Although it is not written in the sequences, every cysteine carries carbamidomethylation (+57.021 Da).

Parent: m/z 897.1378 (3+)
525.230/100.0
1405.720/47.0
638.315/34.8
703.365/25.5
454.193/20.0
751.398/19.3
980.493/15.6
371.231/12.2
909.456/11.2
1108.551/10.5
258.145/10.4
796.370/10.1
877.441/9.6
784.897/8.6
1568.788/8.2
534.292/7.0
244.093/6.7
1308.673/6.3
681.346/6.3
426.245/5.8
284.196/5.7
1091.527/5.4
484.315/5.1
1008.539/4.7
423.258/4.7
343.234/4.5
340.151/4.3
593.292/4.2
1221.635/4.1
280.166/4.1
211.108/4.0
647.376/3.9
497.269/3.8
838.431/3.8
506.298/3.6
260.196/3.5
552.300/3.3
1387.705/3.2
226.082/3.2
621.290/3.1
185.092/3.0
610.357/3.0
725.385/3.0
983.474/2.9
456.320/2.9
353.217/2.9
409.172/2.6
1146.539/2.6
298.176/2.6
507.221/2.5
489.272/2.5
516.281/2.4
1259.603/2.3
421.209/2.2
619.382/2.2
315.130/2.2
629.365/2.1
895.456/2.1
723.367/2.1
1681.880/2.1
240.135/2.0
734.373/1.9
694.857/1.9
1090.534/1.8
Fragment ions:
260.196,y2 +LK
423.258,y3 +Y
552.300,y4 +E
681.346,y5 +E
796.370,y6 +D
909.456,y7 +L
980.493,y8 +A
1108.551,y9 +Q
1221.635,y10 +L
1308.673,y11 +S
1405.720,y12 +P
703.365,y12(2+)
1568.788,y13 +Y
784.897,y13(2+)
1681.880,y14 +L
211.108,b2 +[-17.0265]-QV
340.151,b3 +E
454.193,b4 +N
525.230,b5 +A
638.315,b6 +L
751.398,b7 +L
838.431,b8 +S
895.456,b9 +G
1008.539,b10 +L
534.292,y4-H2O
1090.534,y9-H2O
1091.527,y9-NH3
1387.705,y12-H2O
694.857,y12-NH3(2+)
507.221,b5-H2O
621.290,b6-NH3
734.373,b7-NH3
877.441,b9-H2O
185.092,int(PS)
226.082,int(EN-H2O)
240.135,int(LSG-H2O)
244.093,int(EN)
258.145,int(LSG)
280.166,int(PSL-H2O)
284.196,int(GLL)
298.176,int(PSL)
315.130,int(ENA)
371.231,int(LLSG)
497.269,int(PSLQA)
610.357,int(PSLQAL)
Best candidate: [-17.0265]-QVENALLSGLLYPSLQALDEEYLK
Confidence in the match: firm
Runners-up: none
Modified residues: cyclisation to pyroglutamate on the N-terminus; Theoretical neutral mass: 2688.3898 Da; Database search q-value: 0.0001; Source protein: Tyrosine--tRNA ligase (PSYICH_LOCUS5367, A0A9P0CUH9); Residues: 157-180; Protein's organism: Psylliodes chrysocephalus; Residues whose order the peaks leave open: Q1-V2, L23-K24

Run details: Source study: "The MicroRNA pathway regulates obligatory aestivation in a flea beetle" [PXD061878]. The material is from Psylliodes chrysocephalus. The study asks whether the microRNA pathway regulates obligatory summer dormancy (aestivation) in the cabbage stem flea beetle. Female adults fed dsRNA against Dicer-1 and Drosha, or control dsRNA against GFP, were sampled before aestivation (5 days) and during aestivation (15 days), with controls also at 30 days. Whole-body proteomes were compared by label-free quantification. Conditions of this sample: material: whole body, adult females (pool of 4). The digestion used trypsin. Acquired on Q Exactive with HCD.